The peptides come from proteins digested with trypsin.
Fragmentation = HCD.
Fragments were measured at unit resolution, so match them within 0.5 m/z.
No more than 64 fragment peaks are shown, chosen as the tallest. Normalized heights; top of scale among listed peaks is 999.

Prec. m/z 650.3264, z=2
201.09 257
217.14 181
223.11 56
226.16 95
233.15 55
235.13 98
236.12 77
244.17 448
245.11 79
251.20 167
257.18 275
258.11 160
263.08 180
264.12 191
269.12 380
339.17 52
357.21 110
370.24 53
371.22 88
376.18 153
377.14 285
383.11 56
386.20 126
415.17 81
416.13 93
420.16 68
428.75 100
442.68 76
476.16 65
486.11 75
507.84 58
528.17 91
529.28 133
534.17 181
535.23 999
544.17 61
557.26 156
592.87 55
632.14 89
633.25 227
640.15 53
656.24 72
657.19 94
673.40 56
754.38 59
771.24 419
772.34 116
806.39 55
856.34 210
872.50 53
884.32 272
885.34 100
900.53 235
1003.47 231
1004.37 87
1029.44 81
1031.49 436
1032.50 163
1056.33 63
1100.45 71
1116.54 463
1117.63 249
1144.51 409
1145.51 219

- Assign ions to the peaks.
  y2 (269.12) | y3 (416.13) | y4 (529.28) | y8²⁺ (528.17) | y9²⁺ (592.87) | b5 (657.19) | b7 (884.32) | b7²⁺ (442.68) | b8 (1031.49) | b9 (1144.51) | b5-NH3 (640.15) | a2 (217.14) | a7 (856.34) | a8 (1003.47) | a9 (1116.54) | y6²⁺ or b6²⁺ (386.20) | b6 or y6 (771.24) | b7 M+1 (885.34) | b8 M+1 (1032.50) | b9 M+1 (1145.51)

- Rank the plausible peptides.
  DEQRQNIFLH (firm)

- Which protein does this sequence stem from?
  Bifunctional homocysteine S-methyltransferase/5,10-methylenetetrahydrofolate reductase (yitJ, O06745), residues 603 to 612.

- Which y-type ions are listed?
  y2, y3, y4, y8 and y9.

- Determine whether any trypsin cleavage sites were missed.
  After R4; 1 in total.